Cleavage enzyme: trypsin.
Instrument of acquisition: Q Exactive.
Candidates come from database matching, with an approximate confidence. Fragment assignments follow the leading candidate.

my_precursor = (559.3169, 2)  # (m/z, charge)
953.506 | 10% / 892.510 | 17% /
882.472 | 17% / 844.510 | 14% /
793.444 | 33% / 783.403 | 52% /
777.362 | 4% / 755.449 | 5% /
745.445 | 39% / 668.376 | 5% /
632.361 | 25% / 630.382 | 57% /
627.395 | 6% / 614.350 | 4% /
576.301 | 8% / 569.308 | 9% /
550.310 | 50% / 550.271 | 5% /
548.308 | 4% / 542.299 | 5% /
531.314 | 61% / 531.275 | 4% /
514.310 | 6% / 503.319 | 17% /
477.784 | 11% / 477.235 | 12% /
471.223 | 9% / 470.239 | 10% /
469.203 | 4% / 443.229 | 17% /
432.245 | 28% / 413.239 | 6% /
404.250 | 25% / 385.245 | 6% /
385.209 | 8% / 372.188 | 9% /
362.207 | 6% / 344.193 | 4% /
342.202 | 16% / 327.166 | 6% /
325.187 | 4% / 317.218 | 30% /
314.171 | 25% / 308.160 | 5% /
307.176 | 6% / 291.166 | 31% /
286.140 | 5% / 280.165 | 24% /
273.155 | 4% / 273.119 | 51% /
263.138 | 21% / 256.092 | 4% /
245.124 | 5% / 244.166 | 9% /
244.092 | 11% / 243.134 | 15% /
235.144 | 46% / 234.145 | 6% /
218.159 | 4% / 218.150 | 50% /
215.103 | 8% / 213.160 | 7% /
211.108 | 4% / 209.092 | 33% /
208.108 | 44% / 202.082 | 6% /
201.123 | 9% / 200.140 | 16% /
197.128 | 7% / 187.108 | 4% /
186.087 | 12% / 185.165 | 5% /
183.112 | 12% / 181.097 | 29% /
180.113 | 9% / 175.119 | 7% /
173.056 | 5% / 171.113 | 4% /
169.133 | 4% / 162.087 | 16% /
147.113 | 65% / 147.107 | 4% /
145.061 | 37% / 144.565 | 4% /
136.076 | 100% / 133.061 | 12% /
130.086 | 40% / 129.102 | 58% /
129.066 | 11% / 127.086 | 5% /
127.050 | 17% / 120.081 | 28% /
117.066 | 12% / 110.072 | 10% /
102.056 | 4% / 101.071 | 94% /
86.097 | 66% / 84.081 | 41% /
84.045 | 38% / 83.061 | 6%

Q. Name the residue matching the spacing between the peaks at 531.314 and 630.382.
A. The two peaks differ by 99.068; this matches valine (V), residue mass 99.068.

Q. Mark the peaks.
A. y1 at 147.113; y2 at 218.150; y3 at 317.218; y4 at 432.245; y5 at 531.314; y6 at 630.382; y7 at 793.444; y8 at 892.510; b3 at 325.187; y1-H2O at 129.102; y1-NH3 at 130.086; y2-H2O at 200.140; y2-NH3 at 201.123; b2-H2O at 208.108; b2-NH3 at 209.092; b3-H2O at 307.176; b3-NH3 at 308.160; b4-H2O at 470.239; b4-NH3 at 471.223; b5-H2O at 569.308; b6-H2O at 668.376; b7-H2O at 783.403; b8-H2O at 882.472; b9-H2O at 953.506; a1 at 101.071; p-H2O++ at 550.310; internal PV-CO at 169.133; internal VA at 171.113; internal VD-CO at 187.108; internal PV at 197.128; internal VD at 215.103; internal VY-CO at 235.144; internal VY at 263.138; internal DVA at 286.140; internal VVD at 314.171; internal VYV at 362.207; internal VDVA at 385.209; internal VVDV at 413.239; internal YVVD at 477.235; imm Q-NH3 at 84.045; imm K-NH3 at 84.081; imm Y at 136.076

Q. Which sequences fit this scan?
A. QPVYVVDVAK
ID confidence: 99%